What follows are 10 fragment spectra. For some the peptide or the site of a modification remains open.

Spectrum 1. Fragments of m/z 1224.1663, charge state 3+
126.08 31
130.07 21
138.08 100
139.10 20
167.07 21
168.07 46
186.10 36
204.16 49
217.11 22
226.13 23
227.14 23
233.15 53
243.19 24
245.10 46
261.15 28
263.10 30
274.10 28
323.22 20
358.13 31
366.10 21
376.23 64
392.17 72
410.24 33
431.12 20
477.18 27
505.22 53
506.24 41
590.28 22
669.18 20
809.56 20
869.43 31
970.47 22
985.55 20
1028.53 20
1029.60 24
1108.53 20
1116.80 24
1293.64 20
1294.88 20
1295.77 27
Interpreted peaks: nothing assigned
Match: none found

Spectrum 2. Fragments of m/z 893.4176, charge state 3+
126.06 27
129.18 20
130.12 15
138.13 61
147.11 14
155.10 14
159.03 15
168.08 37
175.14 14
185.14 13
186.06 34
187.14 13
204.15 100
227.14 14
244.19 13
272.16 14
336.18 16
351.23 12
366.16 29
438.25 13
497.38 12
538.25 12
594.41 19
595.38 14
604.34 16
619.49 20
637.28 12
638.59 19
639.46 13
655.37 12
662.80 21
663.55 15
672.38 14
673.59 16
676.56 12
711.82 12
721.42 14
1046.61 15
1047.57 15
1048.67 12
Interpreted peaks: nothing assigned
Match: no reliable match

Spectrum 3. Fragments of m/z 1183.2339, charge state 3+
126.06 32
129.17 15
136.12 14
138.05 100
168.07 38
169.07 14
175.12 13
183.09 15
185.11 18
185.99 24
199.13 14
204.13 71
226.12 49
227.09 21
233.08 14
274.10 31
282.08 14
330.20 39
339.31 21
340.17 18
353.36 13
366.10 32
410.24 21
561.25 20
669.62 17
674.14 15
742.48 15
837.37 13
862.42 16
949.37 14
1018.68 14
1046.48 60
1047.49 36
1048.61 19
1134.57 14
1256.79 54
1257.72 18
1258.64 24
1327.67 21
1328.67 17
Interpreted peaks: nothing assigned
Match: none found

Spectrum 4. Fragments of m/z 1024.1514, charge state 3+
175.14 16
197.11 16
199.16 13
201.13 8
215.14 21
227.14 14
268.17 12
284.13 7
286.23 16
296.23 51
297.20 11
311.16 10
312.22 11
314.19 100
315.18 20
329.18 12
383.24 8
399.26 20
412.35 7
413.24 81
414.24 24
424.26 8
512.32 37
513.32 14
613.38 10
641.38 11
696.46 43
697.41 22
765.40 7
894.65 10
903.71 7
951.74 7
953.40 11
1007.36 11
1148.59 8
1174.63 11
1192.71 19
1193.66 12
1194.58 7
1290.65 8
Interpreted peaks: nothing assigned
Match: no reliable match

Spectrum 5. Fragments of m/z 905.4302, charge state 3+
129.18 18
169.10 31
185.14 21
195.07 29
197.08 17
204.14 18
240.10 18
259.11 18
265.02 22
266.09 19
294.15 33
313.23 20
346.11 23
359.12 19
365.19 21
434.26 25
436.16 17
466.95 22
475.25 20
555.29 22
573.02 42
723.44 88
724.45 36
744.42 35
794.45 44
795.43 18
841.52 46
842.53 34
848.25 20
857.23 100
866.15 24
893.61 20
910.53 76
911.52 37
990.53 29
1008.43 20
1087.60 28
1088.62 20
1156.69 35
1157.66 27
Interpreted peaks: nothing assigned
Match: unidentified

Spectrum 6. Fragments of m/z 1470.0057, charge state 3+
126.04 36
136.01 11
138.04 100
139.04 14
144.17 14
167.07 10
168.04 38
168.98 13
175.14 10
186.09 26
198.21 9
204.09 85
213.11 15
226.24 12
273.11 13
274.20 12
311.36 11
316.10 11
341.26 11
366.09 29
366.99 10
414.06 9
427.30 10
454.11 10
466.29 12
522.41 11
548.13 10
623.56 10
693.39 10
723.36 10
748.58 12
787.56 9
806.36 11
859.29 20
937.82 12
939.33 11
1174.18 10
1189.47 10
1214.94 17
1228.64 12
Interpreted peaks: nothing assigned
Match: not identified

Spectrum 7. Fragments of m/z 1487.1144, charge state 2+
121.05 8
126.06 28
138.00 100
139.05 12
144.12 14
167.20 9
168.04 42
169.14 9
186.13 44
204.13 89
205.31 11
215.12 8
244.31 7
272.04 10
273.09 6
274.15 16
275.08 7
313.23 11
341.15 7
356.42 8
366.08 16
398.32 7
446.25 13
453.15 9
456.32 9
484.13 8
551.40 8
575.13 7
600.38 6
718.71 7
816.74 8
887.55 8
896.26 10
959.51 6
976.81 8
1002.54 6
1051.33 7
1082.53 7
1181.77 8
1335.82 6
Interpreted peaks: nothing assigned
Match: not identified

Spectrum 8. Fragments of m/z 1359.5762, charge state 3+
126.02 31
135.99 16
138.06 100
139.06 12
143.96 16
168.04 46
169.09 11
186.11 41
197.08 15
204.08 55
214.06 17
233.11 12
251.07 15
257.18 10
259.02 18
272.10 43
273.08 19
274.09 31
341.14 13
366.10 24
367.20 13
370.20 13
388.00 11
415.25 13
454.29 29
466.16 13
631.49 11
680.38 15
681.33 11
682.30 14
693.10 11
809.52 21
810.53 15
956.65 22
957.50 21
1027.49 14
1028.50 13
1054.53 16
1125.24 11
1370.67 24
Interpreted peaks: nothing assigned
Match: unidentified

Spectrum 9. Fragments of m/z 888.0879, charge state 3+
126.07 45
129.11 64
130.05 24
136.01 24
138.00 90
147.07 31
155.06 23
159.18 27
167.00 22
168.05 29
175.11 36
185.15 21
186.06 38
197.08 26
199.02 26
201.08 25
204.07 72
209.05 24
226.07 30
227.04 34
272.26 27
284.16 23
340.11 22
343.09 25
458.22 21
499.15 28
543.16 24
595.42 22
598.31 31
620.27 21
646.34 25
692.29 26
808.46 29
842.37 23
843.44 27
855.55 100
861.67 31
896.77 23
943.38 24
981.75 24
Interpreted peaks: nothing assigned
Match: none found

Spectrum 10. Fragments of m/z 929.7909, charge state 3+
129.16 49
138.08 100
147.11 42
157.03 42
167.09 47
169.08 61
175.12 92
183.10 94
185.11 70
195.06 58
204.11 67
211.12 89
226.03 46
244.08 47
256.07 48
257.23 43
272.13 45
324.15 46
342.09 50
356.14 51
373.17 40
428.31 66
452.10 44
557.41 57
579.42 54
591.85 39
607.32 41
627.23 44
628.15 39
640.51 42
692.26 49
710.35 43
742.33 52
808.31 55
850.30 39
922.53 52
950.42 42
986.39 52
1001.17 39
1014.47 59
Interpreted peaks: nothing assigned
Match: no peptide assigned

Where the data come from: In terms of species, the sample is from Mus musculus. The instrument used was Orbitrap Fusion Lumos. Fragment tolerance: 0.5 m/z.